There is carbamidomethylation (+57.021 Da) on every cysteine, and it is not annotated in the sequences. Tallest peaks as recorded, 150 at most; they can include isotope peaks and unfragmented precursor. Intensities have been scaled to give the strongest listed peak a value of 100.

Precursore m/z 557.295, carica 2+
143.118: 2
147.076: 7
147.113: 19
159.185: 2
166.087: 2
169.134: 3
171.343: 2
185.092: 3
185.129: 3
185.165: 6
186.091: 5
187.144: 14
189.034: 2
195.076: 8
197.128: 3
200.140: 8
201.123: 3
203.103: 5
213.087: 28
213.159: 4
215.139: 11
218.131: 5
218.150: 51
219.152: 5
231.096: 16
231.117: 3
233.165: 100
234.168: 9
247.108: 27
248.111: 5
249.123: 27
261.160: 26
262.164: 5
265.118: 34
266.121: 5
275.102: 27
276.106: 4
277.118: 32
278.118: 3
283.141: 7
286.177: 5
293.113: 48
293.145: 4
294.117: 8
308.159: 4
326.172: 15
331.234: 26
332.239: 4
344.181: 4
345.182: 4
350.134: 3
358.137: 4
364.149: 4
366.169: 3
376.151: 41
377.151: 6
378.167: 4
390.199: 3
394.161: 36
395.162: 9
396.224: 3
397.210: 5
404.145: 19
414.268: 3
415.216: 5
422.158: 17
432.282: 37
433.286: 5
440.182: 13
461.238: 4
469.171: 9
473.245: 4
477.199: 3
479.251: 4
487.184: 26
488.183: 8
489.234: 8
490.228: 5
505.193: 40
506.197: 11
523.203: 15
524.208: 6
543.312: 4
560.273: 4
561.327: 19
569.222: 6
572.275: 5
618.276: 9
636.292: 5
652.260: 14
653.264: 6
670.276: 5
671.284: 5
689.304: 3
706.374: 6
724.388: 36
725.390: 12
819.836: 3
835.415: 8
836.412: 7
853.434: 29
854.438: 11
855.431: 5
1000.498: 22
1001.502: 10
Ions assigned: 147.113 [y1+], 200.140 [y2-H2O+], 201.123 [y2-NH3+], 218.150 [y2+], 219.152 [y2+ 13C], 233.165 [a2+], 234.168 [a2+ 13C], 261.160 [b2+], 262.164 [b2+ 13C], 286.177 [int(TIA)], 326.172 [int(ETI-H2O)], 331.234 [y3+], 332.239 [y3+ 13C], 344.181 [int(ETI)], 376.151 [int(YET-H2O)], 377.151 [int(YET-H2O) 13C], 390.199 [b3+], 394.161 [int(YET)], 395.162 [int(YET) 13C], 404.145 [int(EYE-H2O)], 414.268 [y4-H2O+], 415.216 [int(ETIA)], 422.158 [int(EYE)], 432.282 [y4+], 433.286 [y4+ 13C], 440.182 [int(FEY)], 523.203 [int(EYET)], 524.208 [int(EYET) 13C], 543.312 [y5-H2O+], 561.327 [y5+], 569.222 [int(FEYE)], 706.374 [y6-H2O+], 724.388 [y6+], 725.390 [y6+ 13C], 835.415 [y7-H2O+], 836.412 [y7-H2O+ 13C], 853.434 [y7+], 854.438 [y7+ 13C], 1000.498 [y8+], 1001.502 [y8+ 13C]
What it could be:
1) IFEYETIAK | firm
PTMs: none
Calculated mass: 1112.5754 Da
Bond coverage: 8 of 8
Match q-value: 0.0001
Protein match: phosphoserine transaminase (MMYC01_208577, A0A175W2P4)
Species: Madurella mycetomatis
Precursor neutral mass: 1112.575 Da
Stretches of unproven order: none

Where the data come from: The sample analysed here came from Madurella mycetomatis. enzyme=trypsin. Recorded with HCD fragmentation (instrument: Q Exactive).